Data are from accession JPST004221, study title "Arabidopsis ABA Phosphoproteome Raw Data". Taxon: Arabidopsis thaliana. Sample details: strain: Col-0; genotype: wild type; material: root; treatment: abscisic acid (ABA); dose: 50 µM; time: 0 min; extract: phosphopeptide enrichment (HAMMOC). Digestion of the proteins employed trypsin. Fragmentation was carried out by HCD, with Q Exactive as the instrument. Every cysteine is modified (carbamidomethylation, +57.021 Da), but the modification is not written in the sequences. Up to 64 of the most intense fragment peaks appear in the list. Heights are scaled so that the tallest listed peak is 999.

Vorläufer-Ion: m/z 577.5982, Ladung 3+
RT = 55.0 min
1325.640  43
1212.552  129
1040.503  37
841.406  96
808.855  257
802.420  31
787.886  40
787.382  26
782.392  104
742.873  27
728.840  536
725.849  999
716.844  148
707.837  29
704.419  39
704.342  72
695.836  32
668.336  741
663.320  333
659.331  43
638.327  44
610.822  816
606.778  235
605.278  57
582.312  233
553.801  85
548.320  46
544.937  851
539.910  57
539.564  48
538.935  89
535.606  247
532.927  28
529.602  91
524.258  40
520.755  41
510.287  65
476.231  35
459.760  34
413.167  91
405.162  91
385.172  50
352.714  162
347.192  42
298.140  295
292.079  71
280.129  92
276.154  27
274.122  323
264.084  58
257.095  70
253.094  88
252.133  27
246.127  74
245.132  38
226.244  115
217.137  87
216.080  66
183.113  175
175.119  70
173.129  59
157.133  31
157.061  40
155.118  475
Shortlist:
  S[Phospho]LDDGGSTVDRPYLR (prob. 99%)
Modified residues: phosphorylation on S1
Elemental formula: C69H112N21O29P
Precursor error: +3.2 ppm
Intensity explained: 53%
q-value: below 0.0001
Measured neutral mass: 1729.773 Da
Order taken from the database: V9-D10, P12-L14
Interpreted peaks: {"y13++": 725.85, "prec-H3PO4+++": 544.94, "y11++": 610.82, "y12++": 668.34, "b3-H3PO4+": 298.14, "y10++": 582.31, "b2-H3PO4+": 183.11, "y5++": 352.71, "y13-H2O++": 716.84, "y14++": 782.39, "b4-H3PO4+": 413.17, "a2+": 253.09, "y9++": 553.80, "y1+": 175.12, "y8++": 510.29, "y4+": 548.32, "y12-H2O++": 659.33, "y5+": 704.42, "y7++": 459.76, "y6-NH3+": 802.42}